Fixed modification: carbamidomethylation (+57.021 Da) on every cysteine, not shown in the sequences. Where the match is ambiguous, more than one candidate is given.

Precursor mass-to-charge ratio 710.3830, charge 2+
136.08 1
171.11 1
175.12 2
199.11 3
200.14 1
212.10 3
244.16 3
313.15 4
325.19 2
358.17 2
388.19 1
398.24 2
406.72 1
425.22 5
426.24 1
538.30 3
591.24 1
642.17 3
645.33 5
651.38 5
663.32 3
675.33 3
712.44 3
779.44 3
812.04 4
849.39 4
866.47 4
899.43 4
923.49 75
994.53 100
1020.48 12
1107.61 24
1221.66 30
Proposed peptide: TPNLAGSQIISYR, probability 0.99
Calculated mass: 1418.7518 Da; Precursor mass error: -0.2 ppm; Intensity explained: 84%; Bonds covered: 10 of 12; Taxon: Chlamydomonas reinhardtii; Measured neutral mass: 1418.751 Da; Order taken from the database: T1-P2, S11-Y12
Interpreted peaks:
imm Y: 136.08
a2: 171.11
y1: 175.12
b2: 199.11
internal-PN: 212.10
b3: 313.15
internal-PNL: 325.19
y3: 425.22
y4: 538.30
y5: 651.38
y6: 779.44
y7: 866.47
y8: 923.49
y9: 994.53
y10: 1107.61
y11: 1221.66

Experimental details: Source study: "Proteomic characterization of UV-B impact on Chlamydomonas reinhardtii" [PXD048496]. This sample is of Chlamydomonas reinhardtii origin. Digest: trypsin. The mass spectrometer used for acquisition was Q Exactive HF.